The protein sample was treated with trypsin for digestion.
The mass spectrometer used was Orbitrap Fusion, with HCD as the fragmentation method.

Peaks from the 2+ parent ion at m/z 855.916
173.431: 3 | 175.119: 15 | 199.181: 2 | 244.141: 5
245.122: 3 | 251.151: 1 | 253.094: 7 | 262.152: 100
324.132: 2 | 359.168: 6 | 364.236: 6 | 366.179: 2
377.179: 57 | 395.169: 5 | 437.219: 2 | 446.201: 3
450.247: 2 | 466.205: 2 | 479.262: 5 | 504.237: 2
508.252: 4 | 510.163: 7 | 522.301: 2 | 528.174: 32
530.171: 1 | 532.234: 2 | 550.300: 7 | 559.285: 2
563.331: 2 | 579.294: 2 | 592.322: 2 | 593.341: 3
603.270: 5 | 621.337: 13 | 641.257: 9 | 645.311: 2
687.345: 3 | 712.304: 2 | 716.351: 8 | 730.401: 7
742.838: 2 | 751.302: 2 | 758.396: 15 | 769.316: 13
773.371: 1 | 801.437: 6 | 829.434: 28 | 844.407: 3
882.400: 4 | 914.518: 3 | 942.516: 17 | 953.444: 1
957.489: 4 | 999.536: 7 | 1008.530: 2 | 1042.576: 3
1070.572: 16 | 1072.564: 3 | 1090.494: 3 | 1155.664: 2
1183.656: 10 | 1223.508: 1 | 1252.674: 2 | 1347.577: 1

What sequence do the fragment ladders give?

Given a precursor m/z of 855.916 and a charge of 2+, the neutral mass equals 1709.817 Da.

Series: y; read from: C-terminus; start: water plus a proton (19.018):
y1 175.119: +156.101 = R
y2 262.152: +87.033 = S
y3 377.179: +115.027 = D
y4 528.174: +150.995 = C(+47.98)
y5 641.257: +113.083 = L/I
y 769.316: +128.059 = a mass that would fit Q, or A + G
y 882.400: +113.084 = L/I
y 953.444: +71.044 = A
y 1090.494: +137.050 = H
Interval from the last y ion to the full peptide (MH+): 620.33 = an open gap

In the b series, reading runs from the N-terminus and begins at a proton (1.007):
b 364.236: +363.229 = an open gap
b 479.262: +115.026 = D
b 550.300: +71.038 = A
b 621.337: +71.037 = A
b 758.396: +137.059 = H
b 829.434: +71.038 = A
b 942.516: +113.082 = L/I
b 999.536: +57.020 = G
b 1070.572: +71.036 = A
b 1183.656: +113.084 = L/I

Reading, N- to C-terminus: <gap 363.229>DAAHALGALC[Trioxidation]DSR (unresolved stretches are given as masses). Leu and Ile weigh the same, so both are written L.

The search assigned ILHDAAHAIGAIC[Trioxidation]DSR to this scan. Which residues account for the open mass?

Gap 363.229 -> ILH (363.227)
The whole peptide comes to 1709.816 Da, against 1709.817 measured.

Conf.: highly likely
Identified fragments: y1 (175.119) | a2 (199.181) | y2-H2O (244.141) | y2-NH3 (245.122) | internal LH (251.151) | internal HD (253.094) | y2 (262.152) | internal HDA (324.132) | y3-H2O (359.168) | b3 (364.236) | internal LHD (366.179) | y3 (377.179) | internal HDAA (395.169) | internal LHDA (437.219) | b4 (479.262) | y4-H2O (510.163) | a5 (522.301) | y4 (528.174) | b5 (550.300) | a6 (593.341) | b6 (621.337) | y5 (641.257) | a7 (730.401) | y14^2+ (742.838) | y7-H2O (751.302) | b7 (758.396) | y7 (769.316) | a8 (801.437) | b8 (829.434) | y8 (882.400) | a9 (914.518) | b9 (942.516) | y9 (953.444) | b10 (999.536) | a11 (1042.576) | b11 (1070.572) | y10 (1090.494) | a12 (1155.664) | b12 (1183.656)